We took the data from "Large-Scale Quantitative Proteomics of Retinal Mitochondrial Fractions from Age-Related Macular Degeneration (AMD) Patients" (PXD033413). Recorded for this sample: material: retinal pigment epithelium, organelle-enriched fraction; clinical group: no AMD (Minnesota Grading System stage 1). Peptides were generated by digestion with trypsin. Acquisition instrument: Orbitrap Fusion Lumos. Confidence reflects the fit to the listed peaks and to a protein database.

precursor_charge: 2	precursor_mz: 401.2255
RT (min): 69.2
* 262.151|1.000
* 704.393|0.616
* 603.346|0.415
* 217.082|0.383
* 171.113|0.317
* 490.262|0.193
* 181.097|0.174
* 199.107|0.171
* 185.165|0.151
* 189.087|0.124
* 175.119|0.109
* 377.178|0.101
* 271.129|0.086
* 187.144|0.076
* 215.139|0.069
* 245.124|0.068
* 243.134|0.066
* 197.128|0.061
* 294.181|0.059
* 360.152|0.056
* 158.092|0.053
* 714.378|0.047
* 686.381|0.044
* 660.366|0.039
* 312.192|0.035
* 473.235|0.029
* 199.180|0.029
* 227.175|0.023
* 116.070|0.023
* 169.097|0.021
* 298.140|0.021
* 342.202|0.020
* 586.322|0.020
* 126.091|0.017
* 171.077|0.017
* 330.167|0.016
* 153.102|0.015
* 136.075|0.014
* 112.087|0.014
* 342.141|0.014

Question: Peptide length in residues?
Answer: 7 residues in total.

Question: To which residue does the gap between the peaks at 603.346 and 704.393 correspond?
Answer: The gap amounts to 101.047; the matching residue is threonine (T) at residue mass 101.048.

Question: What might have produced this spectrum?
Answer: PTLLDSR (0.99)

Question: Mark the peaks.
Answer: Imm-R-NH3 112.087 | y1-NH3 158.092 | a2 171.113 | y1 175.119 | b2-H2O 181.097 | int TL-CO 187.144 | int TL-H2O 197.128 | b2 199.107 | int LL-CO 199.180 | int TL 215.139 | int LL 227.175 | y2-NH3 245.124 | y2 262.151 | b3-H2O 294.181 | b3 312.192 | int LLD 342.202 | y3-NH3 360.152 | y3 377.178 | y4-NH3 473.235 | y4 490.262 | y5-NH3 586.322 | y5 603.346 | y6-H2O 686.381 | y6 704.393

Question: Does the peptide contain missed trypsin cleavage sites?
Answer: No missed cleavages.

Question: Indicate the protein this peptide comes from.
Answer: Retinal-specific phospholipid-transporting ATPase ABCA4 (ABCA4, P78363), residues 258 to 264.